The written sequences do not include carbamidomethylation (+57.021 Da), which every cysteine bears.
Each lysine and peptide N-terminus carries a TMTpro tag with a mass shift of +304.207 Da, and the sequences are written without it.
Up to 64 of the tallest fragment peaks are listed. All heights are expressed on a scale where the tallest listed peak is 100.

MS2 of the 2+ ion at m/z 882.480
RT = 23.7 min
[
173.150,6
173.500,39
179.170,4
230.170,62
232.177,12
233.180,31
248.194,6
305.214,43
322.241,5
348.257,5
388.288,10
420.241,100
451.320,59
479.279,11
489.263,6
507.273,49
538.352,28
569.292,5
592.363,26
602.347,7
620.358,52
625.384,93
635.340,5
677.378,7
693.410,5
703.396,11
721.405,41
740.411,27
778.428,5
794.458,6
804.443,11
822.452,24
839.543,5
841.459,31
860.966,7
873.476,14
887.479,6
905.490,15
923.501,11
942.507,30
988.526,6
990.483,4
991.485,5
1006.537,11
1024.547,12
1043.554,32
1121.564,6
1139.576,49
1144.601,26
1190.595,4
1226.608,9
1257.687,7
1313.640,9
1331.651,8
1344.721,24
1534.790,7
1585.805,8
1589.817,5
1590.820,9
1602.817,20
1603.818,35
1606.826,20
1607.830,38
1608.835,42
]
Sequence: DSLTTTTDSSK - almost certain, 99%
Molecular formula: C61[13C]14H128N14[15N]4O29; Bond coverage: 10 of 10; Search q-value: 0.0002; Source protein: Pericentriolar material 1 (Pcm1, A0A8I5ZUW5); Location: 1993-2003; Neutral mass: 1762.945 Da; Residues whose order the peaks leave open: none
Peaks accounted for:
[
173.150,6 "?"
173.500,39 "?"
179.170,4 "?"
230.170,62 "?"
232.177,12 "?"
233.180,31 "?"
248.194,6 "?"
305.214,43 "intact tag"
322.241,5 "?"
348.257,5 "?"
388.288,10 "?"
420.241,100 "b1"
451.320,59 "y1"
479.279,11 "a2"
489.263,6 "b2-18"
507.273,49 "b2"
538.352,28 "y2"
569.292,5 "?"
592.363,26 "a3"
602.347,7 "b3-18"
620.358,52 "b3"
625.384,93 "y3"
635.340,5 "?"
677.378,7 "?"
693.410,5 "a4"
703.396,11 "b4-18"
721.405,41 "b4"
740.411,27 "y4"
778.428,5 "?"
794.458,6 "a5"
804.443,11 "b5-18"
822.452,24 "b5"
839.543,5 "?"
841.459,31 "y5"
860.966,7 "?"
873.476,14 "prec-18^2+"
887.479,6 "?"
905.490,15 "b6-18"
923.501,11 "b6"
942.507,30 "y6"
988.526,6 "?"
990.483,4 "?"
991.485,5 "?"
1006.537,11 "b7-18"
1024.547,12 "b7"
1043.554,32 "y7"
1121.564,6 "b8-18"
1139.576,49 "b8"
1144.601,26 "y8"
1190.595,4 "?"
1226.608,9 "b9"
1257.687,7 "y9"
1313.640,9 "b10"
1331.651,8 "?"
1344.721,24 "y10"
1534.790,7 "?"
1585.805,8 "?"
1589.817,5 "?"
1590.820,9 "?"
1602.817,20 "?"
1603.818,35 "?"
1606.826,20 "?"
1607.830,38 "?"
1608.835,42 "?"
]

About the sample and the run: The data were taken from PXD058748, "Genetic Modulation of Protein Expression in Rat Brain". The sample was obtained from Rattus norvegicus. Experimental condition: material: whole brain. Proteolytic enzyme: trypsin. MS instrument: Orbitrap Fusion | fragmentation: HCD.